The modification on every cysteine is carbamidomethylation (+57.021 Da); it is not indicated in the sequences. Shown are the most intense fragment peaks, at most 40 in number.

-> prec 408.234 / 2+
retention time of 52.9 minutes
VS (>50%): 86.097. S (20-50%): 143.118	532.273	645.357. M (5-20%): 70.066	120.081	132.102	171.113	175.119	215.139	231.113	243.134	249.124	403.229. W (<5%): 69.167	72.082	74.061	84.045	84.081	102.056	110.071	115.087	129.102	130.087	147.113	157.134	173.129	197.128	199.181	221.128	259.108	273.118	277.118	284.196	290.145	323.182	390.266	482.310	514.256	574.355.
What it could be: {"IGLEDLR": "likely", "IGLELDR": "unlikely"}
Two adjacent residues could be the other way round.
What each peak is (first sequence): [(175.119, "y1 +R"), (403.229, "y3 +DL"), (532.273, "y4 +E"), (645.357, "y5 +L"), (323.182, "y5++"), (171.113, "b2 +IG"), (284.196, "b3 +L"), (514.256, "y4-H2O"), (143.118, "a2"), (215.139, "int LE-CO"), (243.134, "int LE"), (84.045, "immonium E-H2O"), (86.097, "immonium L/I"), (102.056, "immonium E")]

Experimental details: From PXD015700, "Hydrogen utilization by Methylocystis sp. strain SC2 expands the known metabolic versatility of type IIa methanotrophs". Sample from Methylocystis hydrogenophila. Conditions of this sample: strain: SC2; material: cells. Digested with trypsin. The mass spectrometer was Q Exactive.